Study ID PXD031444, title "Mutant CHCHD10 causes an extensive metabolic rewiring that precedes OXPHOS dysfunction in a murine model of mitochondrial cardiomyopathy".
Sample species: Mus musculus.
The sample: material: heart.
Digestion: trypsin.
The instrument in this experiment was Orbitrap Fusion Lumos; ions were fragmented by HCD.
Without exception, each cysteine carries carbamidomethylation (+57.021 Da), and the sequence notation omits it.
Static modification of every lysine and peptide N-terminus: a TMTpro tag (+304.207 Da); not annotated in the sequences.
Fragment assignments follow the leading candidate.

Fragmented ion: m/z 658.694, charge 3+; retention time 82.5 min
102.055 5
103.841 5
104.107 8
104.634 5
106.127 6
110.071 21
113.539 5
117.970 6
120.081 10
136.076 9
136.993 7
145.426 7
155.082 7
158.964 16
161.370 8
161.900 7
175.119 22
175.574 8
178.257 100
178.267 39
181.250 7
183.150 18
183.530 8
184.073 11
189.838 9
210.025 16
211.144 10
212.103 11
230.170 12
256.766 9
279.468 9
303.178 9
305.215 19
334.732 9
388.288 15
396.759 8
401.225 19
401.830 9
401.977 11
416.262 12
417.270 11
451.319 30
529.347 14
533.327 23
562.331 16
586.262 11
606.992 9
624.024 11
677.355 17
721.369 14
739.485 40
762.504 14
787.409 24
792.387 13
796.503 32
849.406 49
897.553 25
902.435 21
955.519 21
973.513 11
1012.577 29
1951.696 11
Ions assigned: 175.119 y(1); 303.178 y(2); 305.215 whole tag; 416.262 y(3); 529.347 y(4); 562.331 b(2); 677.355 b(3); 739.485 y(6); 792.387 b(4); 796.503 y(7); 849.406 b(5); 897.553 y(8); 1012.577 y(9)
Sequences that fit:
- WADDGLDTGPILLQR (99%)
PTMs: only the fixed ones | Elemental formula: C82[13C]7H141N21[15N]2O27 | Cleavages seen: 12 of 14 | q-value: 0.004 | Species: Mus musculus | Specificity: one end was not made by the enzyme | Order not shown by the fragments: W1-A2, P10-I11